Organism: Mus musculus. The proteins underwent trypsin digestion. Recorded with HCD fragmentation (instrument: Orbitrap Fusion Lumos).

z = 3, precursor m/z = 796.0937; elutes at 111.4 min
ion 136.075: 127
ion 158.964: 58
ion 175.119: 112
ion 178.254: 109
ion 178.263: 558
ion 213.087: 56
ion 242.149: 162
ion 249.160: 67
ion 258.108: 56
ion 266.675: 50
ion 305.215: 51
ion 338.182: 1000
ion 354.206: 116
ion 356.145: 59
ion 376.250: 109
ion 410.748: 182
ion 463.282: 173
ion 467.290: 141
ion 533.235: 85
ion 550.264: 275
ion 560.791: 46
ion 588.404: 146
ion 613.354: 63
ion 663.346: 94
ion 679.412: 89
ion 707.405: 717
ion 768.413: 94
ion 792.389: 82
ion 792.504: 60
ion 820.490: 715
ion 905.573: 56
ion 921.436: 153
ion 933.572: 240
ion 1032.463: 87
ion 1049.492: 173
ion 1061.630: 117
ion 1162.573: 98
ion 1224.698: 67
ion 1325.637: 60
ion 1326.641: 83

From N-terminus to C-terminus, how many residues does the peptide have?
Length: 17 residues.

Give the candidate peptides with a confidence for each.
(+304.21)-ASPFLLQYIQEEIPDYR
How sure: 0.99
Alternative assignments: none found

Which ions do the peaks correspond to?
338.18 [y2] | 707.41 [b4] | 820.49 [b5] | 550.26 [y4] | 933.57 [b6] | 1049.49 [y8] | 463.28 [b2] | 242.15 [LQ internal] | 921.44 [y7] | 136.08 [immonium Y] | 1061.63 [b7] | 175.12 [y1] | 376.25 [b1] | 1162.57 [y9] | 663.35 [y5] | 679.41 [a4] | 1032.46 [y8-NH3] | 533.24 [y4-NH3] | 1326.64 [y10 iso1] | 792.39 [y6] | 1224.70 [b8] | 1325.64 [y10] | 905.57 [a6] | 258.11 [QE internal] | 213.09 [PD internal] | 305.22 [whole tag]

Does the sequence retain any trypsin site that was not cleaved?
Missed sites: 0.

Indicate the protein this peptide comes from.
Phosphoribosyl pyrophosphate synthase-associated protein 2 (Prpsap2, Q8R574), residues 165 to 181.